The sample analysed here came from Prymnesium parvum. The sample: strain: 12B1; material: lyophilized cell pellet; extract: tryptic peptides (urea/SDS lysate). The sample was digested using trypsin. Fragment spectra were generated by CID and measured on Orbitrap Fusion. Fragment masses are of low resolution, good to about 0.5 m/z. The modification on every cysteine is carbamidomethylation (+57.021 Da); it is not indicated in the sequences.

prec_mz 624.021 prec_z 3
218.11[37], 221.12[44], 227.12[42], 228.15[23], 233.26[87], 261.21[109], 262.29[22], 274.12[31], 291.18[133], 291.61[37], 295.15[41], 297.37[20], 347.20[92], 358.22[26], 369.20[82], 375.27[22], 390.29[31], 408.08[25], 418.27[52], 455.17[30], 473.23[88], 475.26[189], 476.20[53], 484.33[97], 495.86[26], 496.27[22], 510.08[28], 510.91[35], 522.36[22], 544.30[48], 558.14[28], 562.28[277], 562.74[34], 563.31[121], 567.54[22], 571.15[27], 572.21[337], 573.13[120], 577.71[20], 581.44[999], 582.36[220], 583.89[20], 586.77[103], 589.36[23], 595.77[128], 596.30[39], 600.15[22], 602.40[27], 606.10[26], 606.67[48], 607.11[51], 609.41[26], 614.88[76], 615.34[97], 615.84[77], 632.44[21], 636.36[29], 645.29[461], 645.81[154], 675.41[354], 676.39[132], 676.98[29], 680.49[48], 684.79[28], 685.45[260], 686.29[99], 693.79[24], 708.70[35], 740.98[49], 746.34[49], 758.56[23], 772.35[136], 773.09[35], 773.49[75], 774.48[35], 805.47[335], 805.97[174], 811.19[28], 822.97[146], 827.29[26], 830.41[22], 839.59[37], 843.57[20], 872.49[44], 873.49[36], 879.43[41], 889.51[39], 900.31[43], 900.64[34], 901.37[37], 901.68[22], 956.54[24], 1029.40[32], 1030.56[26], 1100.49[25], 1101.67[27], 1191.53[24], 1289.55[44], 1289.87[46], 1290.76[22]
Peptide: LFEEARPLSFVPPIVR, secure
PTMs: none
Molecular formula: C89H140N22O22
Share of listed intensity explained: 48%
Bonds covered: 10 of 15
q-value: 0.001
Measured neutral mass: 1869.041 Da
Termini: one end was not made by the enzyme
Peak assignments:
y2 274.12
y4 484.33
y5 581.44
y5++ 291.18
y6 680.49
y13++ 740.98
y14++ 805.47
b2 261.21
b3 390.29
b6 746.34
b7 843.57
b8 956.54
b9++ 522.36
b10++ 595.77
b11 1289.87
b11++ 645.29
y3-H2O 369.20
b5-H2O 572.21
a2 233.26
a5 562.28
y15+++ or b10-H2O++ 586.77
b5-H2O M+1 573.13
y5 M+1 582.36
b11 M+1 1290.76